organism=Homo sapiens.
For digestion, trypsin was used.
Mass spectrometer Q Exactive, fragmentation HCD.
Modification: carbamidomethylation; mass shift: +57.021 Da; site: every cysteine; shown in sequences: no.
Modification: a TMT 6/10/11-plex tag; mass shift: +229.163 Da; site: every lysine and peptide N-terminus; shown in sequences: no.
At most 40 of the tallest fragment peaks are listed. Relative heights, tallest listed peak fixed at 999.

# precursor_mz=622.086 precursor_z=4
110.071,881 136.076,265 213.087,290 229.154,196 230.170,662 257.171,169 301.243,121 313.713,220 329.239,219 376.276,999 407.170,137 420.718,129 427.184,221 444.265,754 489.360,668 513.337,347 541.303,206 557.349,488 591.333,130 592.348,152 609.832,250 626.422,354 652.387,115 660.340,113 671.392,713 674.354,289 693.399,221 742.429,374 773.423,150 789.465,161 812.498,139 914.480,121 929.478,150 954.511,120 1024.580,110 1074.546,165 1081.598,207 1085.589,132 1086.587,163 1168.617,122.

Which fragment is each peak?
- 376.276: y1 +K
- 489.360: y2 +L
- 626.422: y3 +H
- 313.713: y3²⁺
- 812.498: y4 +W
- 1024.580: y6 +PD
- 1081.598: y7 +G
- 541.303: y7²⁺
- 609.832: y8²⁺ +H
- 329.239: b1 +V
- 444.265: b2 +D
- 557.349: b3 +I
- 671.392: b4 +N
- 742.429: b5 +A
- 954.511: b7 +PD
- 301.243: a1
- 213.087: int(PD)
- 407.170: int(HGPD)
- 427.184: int(PDVD)
- 110.071: H immonium
- 230.170: intact tag

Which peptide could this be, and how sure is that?
VDINAPDVDVHGPDWHLK, 99%

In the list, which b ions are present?
b1, b2, b3, b4, b5 and b7.

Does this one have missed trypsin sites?
None.